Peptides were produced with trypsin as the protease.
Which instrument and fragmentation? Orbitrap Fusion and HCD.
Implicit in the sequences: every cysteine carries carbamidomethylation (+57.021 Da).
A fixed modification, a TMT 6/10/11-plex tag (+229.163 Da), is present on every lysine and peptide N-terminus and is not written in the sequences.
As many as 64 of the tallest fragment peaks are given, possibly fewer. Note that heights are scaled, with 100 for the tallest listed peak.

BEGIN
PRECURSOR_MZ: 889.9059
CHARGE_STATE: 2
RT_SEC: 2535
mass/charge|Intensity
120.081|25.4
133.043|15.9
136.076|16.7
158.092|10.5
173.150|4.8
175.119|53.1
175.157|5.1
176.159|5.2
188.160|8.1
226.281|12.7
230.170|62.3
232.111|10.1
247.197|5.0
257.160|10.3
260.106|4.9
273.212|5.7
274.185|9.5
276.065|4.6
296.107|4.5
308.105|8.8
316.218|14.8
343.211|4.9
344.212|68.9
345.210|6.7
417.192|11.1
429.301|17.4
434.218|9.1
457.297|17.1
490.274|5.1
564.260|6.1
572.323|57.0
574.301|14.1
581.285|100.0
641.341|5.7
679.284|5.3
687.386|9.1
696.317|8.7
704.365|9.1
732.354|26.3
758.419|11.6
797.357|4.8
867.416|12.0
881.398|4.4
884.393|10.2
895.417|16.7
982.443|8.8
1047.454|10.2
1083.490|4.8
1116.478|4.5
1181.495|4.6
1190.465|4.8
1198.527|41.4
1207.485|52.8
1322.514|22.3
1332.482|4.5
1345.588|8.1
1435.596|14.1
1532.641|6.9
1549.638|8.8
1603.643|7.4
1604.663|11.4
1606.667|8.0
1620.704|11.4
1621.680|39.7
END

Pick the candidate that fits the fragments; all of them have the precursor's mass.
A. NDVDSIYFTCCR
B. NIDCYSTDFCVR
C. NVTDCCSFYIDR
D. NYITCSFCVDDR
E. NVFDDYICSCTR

The peptide is NIDCYSTDFCVR (B).

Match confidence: 0.99
Peaks accounted for:
581.285 y4
344.212 b1
230.170 tag ion
572.323 b3
175.119 y1
1207.485 y9
1198.527 b8
732.354 b4
120.081 immonium F
1322.514 y10
429.301 a2
457.297 b2
136.076 immonium Y
895.417 b5
133.043 immonium C(cam)
316.218 a1
1435.596 y11
867.416 a5
417.192 y3-NH3
158.092 y1-NH3
257.160 y2-NH3
1047.454 y8
884.393 y7
232.111 int. CV-CO
274.185 y2
434.218 y3
308.105 int. FC
982.443 b6
696.317 y5
1345.588 b9
564.260 y4-NH3
679.284 y5-NH3
260.106 int. CV
1083.490 b7
1190.465 y9-NH3
797.357 y6
276.065 int. DC
1181.495 b8-NH3
881.398 precursor-NH3++